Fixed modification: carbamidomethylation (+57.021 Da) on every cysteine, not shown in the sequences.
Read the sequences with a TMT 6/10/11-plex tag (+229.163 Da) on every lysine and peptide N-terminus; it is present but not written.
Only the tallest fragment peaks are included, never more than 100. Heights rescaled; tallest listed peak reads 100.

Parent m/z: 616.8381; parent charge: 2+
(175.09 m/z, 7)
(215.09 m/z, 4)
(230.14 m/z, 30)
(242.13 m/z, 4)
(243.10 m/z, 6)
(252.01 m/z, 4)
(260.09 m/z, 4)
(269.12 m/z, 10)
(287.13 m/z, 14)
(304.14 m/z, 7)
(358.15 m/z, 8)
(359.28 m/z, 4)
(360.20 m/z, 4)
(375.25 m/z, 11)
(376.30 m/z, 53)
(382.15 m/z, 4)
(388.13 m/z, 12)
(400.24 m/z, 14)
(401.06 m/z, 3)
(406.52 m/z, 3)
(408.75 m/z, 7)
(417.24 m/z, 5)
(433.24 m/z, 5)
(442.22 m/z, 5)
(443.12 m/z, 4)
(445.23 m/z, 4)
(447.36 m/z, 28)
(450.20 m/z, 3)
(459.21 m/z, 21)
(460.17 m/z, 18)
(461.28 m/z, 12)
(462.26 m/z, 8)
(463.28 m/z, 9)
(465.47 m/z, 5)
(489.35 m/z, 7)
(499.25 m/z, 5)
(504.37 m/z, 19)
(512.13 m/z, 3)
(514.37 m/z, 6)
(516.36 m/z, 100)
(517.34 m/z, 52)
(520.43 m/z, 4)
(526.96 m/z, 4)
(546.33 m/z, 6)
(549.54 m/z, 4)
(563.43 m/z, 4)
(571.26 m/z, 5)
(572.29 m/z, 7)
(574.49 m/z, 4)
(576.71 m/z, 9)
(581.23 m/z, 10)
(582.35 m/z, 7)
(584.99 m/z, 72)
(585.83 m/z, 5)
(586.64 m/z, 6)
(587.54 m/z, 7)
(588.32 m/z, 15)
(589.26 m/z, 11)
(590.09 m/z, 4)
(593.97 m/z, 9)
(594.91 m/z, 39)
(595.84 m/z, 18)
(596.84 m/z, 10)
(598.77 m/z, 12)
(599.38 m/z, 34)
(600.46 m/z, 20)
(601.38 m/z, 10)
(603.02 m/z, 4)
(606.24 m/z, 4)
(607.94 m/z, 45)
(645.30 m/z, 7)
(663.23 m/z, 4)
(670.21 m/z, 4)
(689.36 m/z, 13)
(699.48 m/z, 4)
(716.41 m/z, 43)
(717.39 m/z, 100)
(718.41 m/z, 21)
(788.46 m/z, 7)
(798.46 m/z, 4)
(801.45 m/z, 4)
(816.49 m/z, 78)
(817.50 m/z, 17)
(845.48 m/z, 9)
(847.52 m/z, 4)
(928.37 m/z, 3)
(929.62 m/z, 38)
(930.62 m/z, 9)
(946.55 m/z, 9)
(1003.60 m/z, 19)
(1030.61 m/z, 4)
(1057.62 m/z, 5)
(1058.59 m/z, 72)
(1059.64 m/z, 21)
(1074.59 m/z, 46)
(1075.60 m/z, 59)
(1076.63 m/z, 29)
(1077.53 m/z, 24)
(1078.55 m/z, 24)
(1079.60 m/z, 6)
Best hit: GTEAEVLER
Match probability: 0.99
PTMs: only the fixed ones
Monoisotopic mass: 1231.6611 Da
Backbone bonds with an ion: 8 of 8
Labelled peaks:
m/z 175.09: y1
m/z 287.13: b1 or y2-NH3
m/z 304.14: y2
m/z 388.13: b2
m/z 400.24: y3-NH3
m/z 401.06: y3-NH3 iso1
m/z 417.24: y3
m/z 489.35: a3
m/z 516.36: y4
m/z 588.32: b4
m/z 607.94: parent-H2O 2+
m/z 645.30: y5
m/z 689.36: a5
m/z 716.41: y6
m/z 717.39: b5
m/z 718.41: b5 iso1
m/z 788.46: a6
m/z 798.46: b6-H2O
m/z 816.49: b6
m/z 817.50: b6 iso1
m/z 845.48: y7
m/z 929.62: b7
m/z 930.62: b7 iso1
m/z 946.55: y8
m/z 1030.61: a8
m/z 1058.59: b8
m/z 1059.64: b8 iso1

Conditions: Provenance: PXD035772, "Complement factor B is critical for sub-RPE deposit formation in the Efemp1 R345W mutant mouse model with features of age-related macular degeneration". Organism(s): Mus musculus. Proteins were proteolysed with trypsin. The fragmentation method was CID, and the measurements were made on Orbitrap Fusion Lumos. MS2 resolution: low (0.5 m/z tolerance).